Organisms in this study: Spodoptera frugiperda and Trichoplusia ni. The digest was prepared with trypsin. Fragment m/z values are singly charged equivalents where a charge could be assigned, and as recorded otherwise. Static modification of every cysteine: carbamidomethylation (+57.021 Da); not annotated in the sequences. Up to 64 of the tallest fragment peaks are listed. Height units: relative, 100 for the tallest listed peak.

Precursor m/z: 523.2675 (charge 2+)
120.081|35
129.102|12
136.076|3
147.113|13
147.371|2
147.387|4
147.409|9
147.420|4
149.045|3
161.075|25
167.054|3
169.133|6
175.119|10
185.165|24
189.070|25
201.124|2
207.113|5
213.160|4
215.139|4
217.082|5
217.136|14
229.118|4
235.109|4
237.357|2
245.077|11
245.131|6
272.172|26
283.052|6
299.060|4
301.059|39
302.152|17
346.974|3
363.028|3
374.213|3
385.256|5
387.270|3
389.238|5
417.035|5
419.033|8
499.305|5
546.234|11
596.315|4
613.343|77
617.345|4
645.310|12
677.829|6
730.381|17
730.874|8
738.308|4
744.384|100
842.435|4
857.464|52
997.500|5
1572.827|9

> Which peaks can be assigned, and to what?
175.119 (y1), 272.172 (y2), 385.256 (y3), 499.305 (y4), 613.343 (y5), 744.384 (y6), 857.464 (y7), 189.070 (b2), 302.152 (b3), 596.315 (y5-NH3), 161.075 (a2), 217.136 (internal ML-CO), 245.131 (internal ML)

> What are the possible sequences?
GMLMNNLPR [99%]

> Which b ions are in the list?
b2 and b3.